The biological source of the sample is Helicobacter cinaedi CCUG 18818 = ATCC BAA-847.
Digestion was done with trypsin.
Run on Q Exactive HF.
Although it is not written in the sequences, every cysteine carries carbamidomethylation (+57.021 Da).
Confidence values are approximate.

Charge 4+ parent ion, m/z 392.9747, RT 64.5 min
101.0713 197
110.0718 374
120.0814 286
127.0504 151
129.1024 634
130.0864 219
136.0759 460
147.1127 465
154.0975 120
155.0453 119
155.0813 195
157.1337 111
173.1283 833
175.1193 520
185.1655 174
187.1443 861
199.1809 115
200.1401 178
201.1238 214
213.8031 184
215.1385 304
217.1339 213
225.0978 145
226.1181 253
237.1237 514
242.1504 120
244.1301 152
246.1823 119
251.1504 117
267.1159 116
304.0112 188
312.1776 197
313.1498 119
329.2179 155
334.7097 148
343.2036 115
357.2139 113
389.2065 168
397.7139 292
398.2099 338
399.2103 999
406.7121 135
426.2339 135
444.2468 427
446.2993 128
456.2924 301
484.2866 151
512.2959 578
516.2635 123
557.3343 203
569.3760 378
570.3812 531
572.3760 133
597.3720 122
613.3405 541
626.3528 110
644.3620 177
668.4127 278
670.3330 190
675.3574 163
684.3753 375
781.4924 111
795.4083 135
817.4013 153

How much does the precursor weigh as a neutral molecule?
1567.870 Da, obtained as 4 × (m/z − 1.00728).

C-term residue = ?
Arginine, i.e. R.

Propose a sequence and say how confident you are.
{"SIKDISLQATLSHR": 0.99}

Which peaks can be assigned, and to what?
101.0713 is immonium Q, 110.0718 is immonium H, 173.1283 is a2, 175.1193 is y1, 201.1238 is b2, 312.1776 is y2, 329.2179 is b3, 357.2139 is internal IKD, 397.7139 is y7-H2O++, 398.2099 is y7-NH3++, 399.2103 is y3, 426.2339 is b4-H2O, 444.2468 is b4, 512.2959 is y4, 557.3343 is b5, 613.3405 is y5, 626.3528 is b6-H2O, 644.3620 is b6, 684.3753 is y6, 795.4083 is y7-NH3
Likely co-fragmented peptide: GNNLLALHSLK (3+, m/z 393.90): 147.1127 is y1, 484.2866 is y4, 597.3720 is y5, 668.4127 is y6, 781.4924 is y7